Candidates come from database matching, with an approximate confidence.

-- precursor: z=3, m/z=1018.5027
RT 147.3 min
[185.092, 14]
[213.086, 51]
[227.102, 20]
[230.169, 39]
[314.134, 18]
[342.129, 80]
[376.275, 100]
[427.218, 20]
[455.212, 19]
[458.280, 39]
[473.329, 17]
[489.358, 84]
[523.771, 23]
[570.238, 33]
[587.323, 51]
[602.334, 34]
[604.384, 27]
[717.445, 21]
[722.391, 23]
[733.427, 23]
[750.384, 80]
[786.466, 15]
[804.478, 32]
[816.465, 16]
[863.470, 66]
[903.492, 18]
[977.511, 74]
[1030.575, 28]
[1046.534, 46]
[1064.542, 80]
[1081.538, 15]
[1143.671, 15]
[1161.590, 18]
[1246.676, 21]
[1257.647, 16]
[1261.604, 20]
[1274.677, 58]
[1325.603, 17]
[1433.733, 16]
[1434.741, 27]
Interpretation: (tmt)-LDEYLNSPLPDEIDENSM(ox)EDIK(tmt) 99%
Molecular formula: C126[13C]8H211N27[15N]2O49S
Calculated mass: 3052.4840 Da
Precursor mass error: +0.7 ppm
Cleavages seen: 14 of 21
Species: Felis catus
Stretches of unproven order: L1-D2, P10-I13, D14-E15, N16-M18
Peak assignments:
- 185.092: internal SP
- 213.086: internal PD
- 230.169: whole tag
- 342.129: internal PDE
- 376.275: y1+
- 455.212: internal LPDE
- 458.280: b2+
- 489.358: y2+
- 570.238: internal PDEID
- 587.323: b3+
- 604.384: y3+
- 722.391: a4+
- 733.427: y4+
- 750.384: b4+
- 816.465: y5-CH4SO+
- 863.470: b5+
- 903.492: y6-CH4SO+
- 977.511: b6+
- 1046.534: b7-H2O+
- 1064.542: b7+
- 1081.538: y7+
- 1161.590: b8+
- 1246.676: a9+
- 1257.647: b9-NH3+
- 1261.604: y9-CH4SO+
- 1274.677: b9+
- 1325.603: y9+

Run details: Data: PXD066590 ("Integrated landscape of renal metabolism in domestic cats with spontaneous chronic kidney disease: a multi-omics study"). Taxonomy: Felis catus. Sample details: material: kidney cortex. Proteins were proteolysed with trypsin. Acquisition was done on Orbitrap Fusion Lumos.